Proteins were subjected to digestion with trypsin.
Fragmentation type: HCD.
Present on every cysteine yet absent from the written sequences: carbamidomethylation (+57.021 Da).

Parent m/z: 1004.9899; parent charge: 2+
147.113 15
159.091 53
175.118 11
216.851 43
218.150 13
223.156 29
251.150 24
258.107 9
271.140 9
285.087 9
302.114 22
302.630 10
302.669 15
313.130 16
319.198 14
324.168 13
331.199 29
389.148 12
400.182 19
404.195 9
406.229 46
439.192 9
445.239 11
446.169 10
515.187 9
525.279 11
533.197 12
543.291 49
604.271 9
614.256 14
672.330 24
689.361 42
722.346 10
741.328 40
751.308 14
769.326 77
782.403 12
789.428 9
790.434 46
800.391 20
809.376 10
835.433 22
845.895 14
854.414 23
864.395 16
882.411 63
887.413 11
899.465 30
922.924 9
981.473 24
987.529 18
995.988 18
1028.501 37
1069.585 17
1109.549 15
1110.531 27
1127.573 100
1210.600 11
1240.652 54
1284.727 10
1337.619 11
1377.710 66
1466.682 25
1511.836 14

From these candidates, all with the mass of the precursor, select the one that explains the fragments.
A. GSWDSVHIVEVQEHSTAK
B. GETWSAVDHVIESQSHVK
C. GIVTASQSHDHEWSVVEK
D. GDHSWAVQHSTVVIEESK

Answer: A
Matched b and y ions stand at 22 for A, 4 for B, 1 for C and 1 for D.

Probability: 99%
Peak labels: 147.113 -> y1 | 218.150 -> y2 | 319.198 -> y3 | 406.229 -> y4 | 543.291 -> y5 | 672.330 -> y6 | 800.391 -> y7 | 899.465 -> y8 | 1028.501 -> y9 | 1127.573 -> y10 | 1240.652 -> y11 | 1377.710 -> y12 | 689.361 -> y12(2+) | 782.403 -> y14(2+) | 446.169 -> b4 | 533.197 -> b5 | 769.326 -> b7 | 882.411 -> b8 | 981.473 -> b9 | 1110.531 -> b10 | 1466.682 -> b13 | 845.895 -> b15(2+) | 525.279 -> y5-18 | 1109.549 -> y10-18 | 313.130 -> b3-18 | 515.187 -> b5-18 | 614.256 -> b6-18 | 751.308 -> b7-18 | 864.395 -> b8-18 | 887.413 -> b16-18(2+) | 922.924 -> b17-18(2+) | 741.328 -> a7 | 854.414 -> a8 | 995.988 -> precursor-18(2+) | 223.156 -> int. HI-28 | 251.150 -> int. HI | 258.107 -> int. QE | 302.114 -> int. WD | 324.168 -> int. SVH | 389.148 -> int. SWD | 439.192 -> int. DSVH | 159.091 -> Imm-W